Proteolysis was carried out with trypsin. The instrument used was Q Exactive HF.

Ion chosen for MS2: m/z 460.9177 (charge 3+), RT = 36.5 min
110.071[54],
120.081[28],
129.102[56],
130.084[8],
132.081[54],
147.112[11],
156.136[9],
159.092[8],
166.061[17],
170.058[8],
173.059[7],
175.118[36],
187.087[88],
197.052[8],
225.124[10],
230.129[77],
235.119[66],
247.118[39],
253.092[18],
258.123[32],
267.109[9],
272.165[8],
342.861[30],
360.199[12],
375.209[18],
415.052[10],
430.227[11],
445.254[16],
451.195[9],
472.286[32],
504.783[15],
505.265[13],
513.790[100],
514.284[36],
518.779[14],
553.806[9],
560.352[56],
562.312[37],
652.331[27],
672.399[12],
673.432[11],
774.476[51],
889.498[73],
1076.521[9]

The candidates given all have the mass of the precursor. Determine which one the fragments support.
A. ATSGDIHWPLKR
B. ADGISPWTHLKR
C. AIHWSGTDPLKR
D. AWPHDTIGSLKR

Answer: D
Matched b and y ions per candidate: 1 for A, 1 for B, 2 for C and 9 for D.

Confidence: confident
Annotated peaks: 175.12 -> y1; 560.35 -> y5; 673.43 -> y6; 774.48 -> y7; 889.50 -> y8; 445.25 -> y8^2+; 513.79 -> y9^2+; 342.86 -> y9^3+; 562.31 -> y10^2+; 375.21 -> y10^3+; 258.12 -> b2; 272.17 -> y5-17^2+; 504.78 -> y9-18^2+; 505.27 -> y9-17^2+; 553.81 -> y10-17^2+; 230.13 -> a2; 235.12 -> int. PH; 253.09 -> int. HD; 451.20 -> int. PHDT; 110.07 -> imm. H; 159.09 -> imm. W